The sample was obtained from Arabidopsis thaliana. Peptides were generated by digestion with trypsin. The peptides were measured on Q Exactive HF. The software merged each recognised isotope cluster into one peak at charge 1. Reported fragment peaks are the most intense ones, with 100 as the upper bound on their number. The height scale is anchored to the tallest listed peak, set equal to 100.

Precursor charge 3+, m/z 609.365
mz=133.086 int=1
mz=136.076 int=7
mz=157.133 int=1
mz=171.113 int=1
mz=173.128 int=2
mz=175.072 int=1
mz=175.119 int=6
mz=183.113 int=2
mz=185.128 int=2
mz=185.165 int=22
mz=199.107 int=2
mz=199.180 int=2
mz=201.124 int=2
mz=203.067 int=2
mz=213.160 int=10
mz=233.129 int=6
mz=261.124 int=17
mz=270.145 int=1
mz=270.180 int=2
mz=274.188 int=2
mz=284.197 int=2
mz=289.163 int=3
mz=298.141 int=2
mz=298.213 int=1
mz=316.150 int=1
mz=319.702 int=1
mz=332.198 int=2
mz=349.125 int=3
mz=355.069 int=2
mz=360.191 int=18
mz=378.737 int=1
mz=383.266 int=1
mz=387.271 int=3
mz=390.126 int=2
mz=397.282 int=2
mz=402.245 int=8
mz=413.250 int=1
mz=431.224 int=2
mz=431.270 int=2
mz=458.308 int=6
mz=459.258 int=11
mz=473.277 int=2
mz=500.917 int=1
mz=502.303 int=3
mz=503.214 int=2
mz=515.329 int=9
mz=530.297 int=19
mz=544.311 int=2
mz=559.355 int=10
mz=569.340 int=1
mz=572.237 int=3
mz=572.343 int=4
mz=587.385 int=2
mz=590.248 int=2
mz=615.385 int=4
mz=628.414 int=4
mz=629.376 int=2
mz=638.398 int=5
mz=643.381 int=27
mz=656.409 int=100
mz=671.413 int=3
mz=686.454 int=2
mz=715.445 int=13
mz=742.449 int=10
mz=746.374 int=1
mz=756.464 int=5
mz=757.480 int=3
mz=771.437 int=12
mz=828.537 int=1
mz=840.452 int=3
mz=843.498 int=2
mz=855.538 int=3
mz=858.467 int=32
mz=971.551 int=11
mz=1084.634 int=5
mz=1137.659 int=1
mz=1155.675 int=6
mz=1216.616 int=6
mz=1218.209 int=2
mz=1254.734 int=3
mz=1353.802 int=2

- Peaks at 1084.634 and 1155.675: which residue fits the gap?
  The two peaks differ by 71.041; this matches alanine (A), residue mass 71.037.

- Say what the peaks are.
  656.409,y6
858.467,y8
643.381,int PYVVAL
185.165,a2
530.297,int PYVVA
360.191,int PYV
261.124,int PY
771.437,y7
971.551,y9
459.258,int PYVV
213.160,b2
742.449,b7
559.355,y5
136.076,immonium Y
233.129,int PY-CO
175.119,y1
458.308,y4
1155.675,y11
638.398,y6-H2O
1084.634,y10
572.343,b5
387.271,y3
855.538,b8
1254.734,y12
840.452,y8-H2O
671.413,b6
298.141,int LSD-H2O
201.124,int LS
270.180,int VVA
274.188,y2
284.197,int VAL
183.113,int LS-H2O
473.277,b4
173.128,int LS-CO
397.282,int VALL
203.067,int SD
1353.802,y13
199.107,int PT
185.128,int AL
316.150,int LSD
171.113,int VA
175.072,int SD-CO
383.266,int VVAL
319.702,y6-H2O²⁺
569.340,y11-H2O²⁺
270.145,int PTA
157.133,int AL-CO
1137.659,y11-H2O
298.213,int ALL

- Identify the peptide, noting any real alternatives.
  VLPYVVALLSDPTAIVR
Reliability: very high, 99%

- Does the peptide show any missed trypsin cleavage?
  Zero missed sites.